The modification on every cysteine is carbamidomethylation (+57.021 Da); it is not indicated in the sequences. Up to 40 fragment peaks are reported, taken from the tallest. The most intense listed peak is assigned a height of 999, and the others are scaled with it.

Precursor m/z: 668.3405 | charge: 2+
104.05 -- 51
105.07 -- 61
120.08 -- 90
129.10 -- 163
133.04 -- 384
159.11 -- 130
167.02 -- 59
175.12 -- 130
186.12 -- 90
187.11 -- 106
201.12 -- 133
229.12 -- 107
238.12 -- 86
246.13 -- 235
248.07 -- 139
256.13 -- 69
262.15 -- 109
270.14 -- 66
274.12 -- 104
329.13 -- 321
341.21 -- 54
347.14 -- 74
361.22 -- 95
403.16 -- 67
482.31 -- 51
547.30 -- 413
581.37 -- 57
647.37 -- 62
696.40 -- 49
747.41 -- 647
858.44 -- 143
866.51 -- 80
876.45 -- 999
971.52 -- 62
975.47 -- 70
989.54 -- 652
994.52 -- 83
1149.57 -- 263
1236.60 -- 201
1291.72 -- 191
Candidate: VSCLETVWVSR
Confidence: very high
Other contenders: nothing close
Modifications: only the fixed ones; Elemental formula: C58H94N16O18S; Calculated monoisotopic mass: 1334.6653 Da; Intensity explained: 78%; Bond coverage: 9 of 10; From protein: ATP-dependent RNA helicase DHX30 (DHX30, Q7L2E3); Location: 763-773; Organism: Homo sapiens; Neutral mass: 1334.666 Da; Order taken from the database: T6-V7
Annotated peaks: y1 at 175.12 | y2 at 262.15 | y3 at 361.22 | y4 at 547.30 | y6 at 747.41 | y7 at 876.45 | y8 at 989.54 | y9 at 1149.57 | y10 at 1236.60 | b2 at 187.11 | b3 at 347.14 | y7-H2O at 858.44 | y8-H2O at 971.52 | b3-H2O at 329.13 | a2 at 159.11 | int. TV at 201.12 | int. CL-CO at 246.13 | int. SC at 248.07 | int. CL at 274.12 | int. CLE at 403.16 | imm C(cam) at 133.04

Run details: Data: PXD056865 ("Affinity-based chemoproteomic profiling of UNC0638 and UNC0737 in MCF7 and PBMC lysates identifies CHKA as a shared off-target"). This one is from Homo sapiens. Recorded for this sample: strain: peripheral blood mononuclear cells; material: whole cell lysate; extract: affinity pull-down on immobilised UNC0965 (biotinylated UNC0638). Peptides were generated by digestion with trypsin. The instrument in this experiment was Q Exactive. These are deconvoluted peaks, so an ion of higher charge, the precursor included, can appear at its 1+ m/z.